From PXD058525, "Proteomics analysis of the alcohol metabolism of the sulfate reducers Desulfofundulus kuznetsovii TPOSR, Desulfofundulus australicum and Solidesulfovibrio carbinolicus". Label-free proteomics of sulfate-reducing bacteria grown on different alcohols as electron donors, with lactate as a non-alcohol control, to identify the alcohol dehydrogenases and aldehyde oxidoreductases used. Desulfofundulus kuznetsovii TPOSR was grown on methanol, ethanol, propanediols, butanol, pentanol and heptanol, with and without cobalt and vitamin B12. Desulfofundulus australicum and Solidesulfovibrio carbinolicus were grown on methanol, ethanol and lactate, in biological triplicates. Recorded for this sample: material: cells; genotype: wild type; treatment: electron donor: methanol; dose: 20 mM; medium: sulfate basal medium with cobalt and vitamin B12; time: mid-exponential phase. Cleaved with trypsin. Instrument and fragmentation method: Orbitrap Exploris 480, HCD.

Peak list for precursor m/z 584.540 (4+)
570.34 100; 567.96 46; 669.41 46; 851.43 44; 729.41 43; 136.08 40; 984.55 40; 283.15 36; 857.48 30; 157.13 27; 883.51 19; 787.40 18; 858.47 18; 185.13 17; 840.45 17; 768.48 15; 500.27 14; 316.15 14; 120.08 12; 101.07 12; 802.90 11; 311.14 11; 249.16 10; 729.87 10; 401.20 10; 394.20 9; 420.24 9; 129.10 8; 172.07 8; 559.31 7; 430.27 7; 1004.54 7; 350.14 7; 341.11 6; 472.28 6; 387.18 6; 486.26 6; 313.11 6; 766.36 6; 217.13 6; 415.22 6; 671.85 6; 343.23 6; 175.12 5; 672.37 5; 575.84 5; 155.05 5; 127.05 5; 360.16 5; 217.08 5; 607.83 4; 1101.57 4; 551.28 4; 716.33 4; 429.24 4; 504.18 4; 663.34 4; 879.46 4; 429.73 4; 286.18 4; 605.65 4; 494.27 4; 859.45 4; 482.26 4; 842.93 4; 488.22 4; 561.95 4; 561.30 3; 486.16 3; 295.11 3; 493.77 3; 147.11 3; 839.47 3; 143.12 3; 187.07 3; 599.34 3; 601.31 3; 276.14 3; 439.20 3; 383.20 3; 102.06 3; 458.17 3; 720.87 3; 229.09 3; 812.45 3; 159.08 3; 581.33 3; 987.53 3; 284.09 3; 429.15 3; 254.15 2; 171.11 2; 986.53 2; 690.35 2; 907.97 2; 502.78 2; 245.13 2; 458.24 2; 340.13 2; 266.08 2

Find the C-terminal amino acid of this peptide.
R, arginine.

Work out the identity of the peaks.
- imm(Q), 101.07
- imm(E), 102.06
- imm(F), 120.08
- imm(Y), 136.08
- b2-NH3+, 155.05
- b2+, 172.07
- y1+, 175.12
- b3+, 229.09
- b4-H2O+, 340.13
- b4-NH3+, 341.11
- int(GEY), 350.14
- int(PFD), 360.16
- y6++, 394.20
- int(PFDQ), 488.22
- y8++, 493.77
- b5-NH3+, 504.18
- y9++, 551.28
- y4+, 561.30
- y14+++, 567.96
- int(PFDQI), 601.31
- y15+++, 605.65
- y10++, 607.83
- y11-NH3++, 663.34
- y11++, 671.85
- y5+, 690.35
- int(PFDQID), 716.33
- b14-NH3++, 766.36
- y6+, 787.40
- y13++, 802.90
- y14-NH3++, 842.93
- y14++, 851.43
- y15++, 907.97
- y8+, 986.53
- y8+ 13C, 987.53

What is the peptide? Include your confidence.
1. GNGEYIPFDQIDKAPEEKER	99%
Probably co-isolated: AITDVVPGQIR (2+, m/z 584.84): b2+ 185.13, b3+ 286.18, b4+ 401.20, b5+ 500.27, y5+ 570.34, b6+ 599.34, y6+ 669.41, y7+ 768.48, y8+ 883.51, y9+ 984.55